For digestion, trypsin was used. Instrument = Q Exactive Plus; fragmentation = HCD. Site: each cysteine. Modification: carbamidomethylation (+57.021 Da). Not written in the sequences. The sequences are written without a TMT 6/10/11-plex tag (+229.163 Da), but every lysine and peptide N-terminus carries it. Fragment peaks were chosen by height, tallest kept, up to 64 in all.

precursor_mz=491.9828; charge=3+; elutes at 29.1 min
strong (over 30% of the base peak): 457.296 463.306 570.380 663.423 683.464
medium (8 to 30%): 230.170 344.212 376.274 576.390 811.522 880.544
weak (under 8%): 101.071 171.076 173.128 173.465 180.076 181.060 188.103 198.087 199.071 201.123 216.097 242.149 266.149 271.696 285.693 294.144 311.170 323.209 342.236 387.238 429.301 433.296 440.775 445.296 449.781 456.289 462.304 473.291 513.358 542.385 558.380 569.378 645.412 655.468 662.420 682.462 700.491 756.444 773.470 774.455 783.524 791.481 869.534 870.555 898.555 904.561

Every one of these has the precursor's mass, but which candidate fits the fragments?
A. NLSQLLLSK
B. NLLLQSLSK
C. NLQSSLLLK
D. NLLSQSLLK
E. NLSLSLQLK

NLLLQSLSK, candidate B. Matches (b and y ions) = 6 for A, 12 for B, 4 for C, 5 for D and 3 for E.

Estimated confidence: very strong
Labelled peaks:
mz,ion
101.071,imm. Q
173.128,internal SL-CO
188.103,internal QS-CO
198.087,internal QS-H2O
201.123,internal SL
216.097,internal QS
230.170,intact tag
242.149,internal LQ
323.209,y4-H2O 2+
344.212,b1
376.274,y1
387.238,y5-H2O 2+
429.301,a2
445.296,y2-H2O
457.296,b2
463.306,y2
542.385,a3
558.380,y3-H2O
570.380,b3
576.390,y3
645.412,y4-H2O
655.468,a4
663.423,y4
683.464,b4
773.470,y5-H2O
774.455,y5-NH3
783.524,a5
791.481,y5
811.522,b5
870.555,a6
880.544,b6-H2O
898.555,b6
904.561,y6